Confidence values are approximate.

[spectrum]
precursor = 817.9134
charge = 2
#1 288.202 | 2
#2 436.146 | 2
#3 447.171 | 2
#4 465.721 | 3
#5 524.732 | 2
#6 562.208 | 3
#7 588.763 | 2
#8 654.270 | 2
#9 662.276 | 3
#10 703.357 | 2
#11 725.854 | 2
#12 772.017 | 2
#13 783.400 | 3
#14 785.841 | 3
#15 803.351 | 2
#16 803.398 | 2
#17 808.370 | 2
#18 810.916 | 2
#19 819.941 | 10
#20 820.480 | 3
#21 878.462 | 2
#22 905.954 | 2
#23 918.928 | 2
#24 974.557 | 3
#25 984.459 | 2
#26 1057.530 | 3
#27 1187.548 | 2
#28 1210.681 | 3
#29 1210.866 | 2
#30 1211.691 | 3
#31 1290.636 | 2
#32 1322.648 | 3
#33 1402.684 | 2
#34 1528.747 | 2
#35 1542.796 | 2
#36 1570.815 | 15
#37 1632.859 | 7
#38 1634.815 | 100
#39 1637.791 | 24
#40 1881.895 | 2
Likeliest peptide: M[Oxidation]NYHVGETVLSLQK
Chance of being right: 60%
Runners-up: none of these [40%]
Observed mass: 1633.812 Da
Labelled peaks: 974.557 = y9, 1210.681 = y11, 562.208 = b4, 1634.815 = parent, 1211.691 = y11 13C

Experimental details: Sample source (organism): Mus musculus. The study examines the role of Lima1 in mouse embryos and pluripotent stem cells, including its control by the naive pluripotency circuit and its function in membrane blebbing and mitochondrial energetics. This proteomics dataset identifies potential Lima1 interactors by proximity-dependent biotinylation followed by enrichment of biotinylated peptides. The digesting enzyme was trypsin. These spectra were measured on timsTOF Pro. Note that fragments of known charge are reported as if singly charged.